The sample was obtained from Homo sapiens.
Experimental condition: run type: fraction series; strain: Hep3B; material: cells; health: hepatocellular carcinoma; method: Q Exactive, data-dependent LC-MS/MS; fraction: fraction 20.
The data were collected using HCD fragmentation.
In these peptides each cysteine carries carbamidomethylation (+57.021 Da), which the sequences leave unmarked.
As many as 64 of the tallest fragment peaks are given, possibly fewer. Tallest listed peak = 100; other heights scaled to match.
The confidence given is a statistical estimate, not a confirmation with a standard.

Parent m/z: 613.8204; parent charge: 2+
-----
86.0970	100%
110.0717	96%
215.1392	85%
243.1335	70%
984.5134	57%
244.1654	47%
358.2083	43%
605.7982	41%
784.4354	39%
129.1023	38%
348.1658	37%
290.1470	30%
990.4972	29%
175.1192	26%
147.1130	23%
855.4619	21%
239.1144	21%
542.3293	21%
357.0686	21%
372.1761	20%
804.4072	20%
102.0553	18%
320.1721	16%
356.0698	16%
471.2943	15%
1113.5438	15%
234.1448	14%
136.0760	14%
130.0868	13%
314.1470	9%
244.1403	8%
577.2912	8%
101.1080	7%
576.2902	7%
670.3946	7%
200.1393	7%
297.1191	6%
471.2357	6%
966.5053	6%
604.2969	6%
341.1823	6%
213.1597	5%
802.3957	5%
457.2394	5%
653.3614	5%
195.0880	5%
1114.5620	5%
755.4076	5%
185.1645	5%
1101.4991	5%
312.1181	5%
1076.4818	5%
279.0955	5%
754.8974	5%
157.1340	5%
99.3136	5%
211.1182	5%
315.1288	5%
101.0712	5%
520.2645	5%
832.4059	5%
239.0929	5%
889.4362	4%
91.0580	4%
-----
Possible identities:
1. LEEANQAINPK, probability 99%
Mods: none; Precursor mass error: -3.3 ppm; Intensity explained: 57%; Protein's organism: Homo sapiens; Measured neutral mass: 1225.626 Da
Interpreted peaks: imm(L/I) (86.0970), imm(Q) (101.0712), imm(K) (101.1080), imm(E) (102.0553), y1-H2O (129.1023), y1-NH3 (130.0868), y1 (147.1130), a2 (215.1392), b2 (243.1335), y2 (244.1654), internal EAN-H2O (297.1191), internal ANQ (314.1470), internal EAN (315.1288), y3-NH3 (341.1823), y3 (358.2083), b3 (372.1761), y4 (471.2943), y5 (542.3293), y6-NH3 (653.3614), y6 (670.3946), y7 (784.4354), y8 (855.4619), y9-H2O (966.5053), y9 (984.5134), y10 (1113.5438)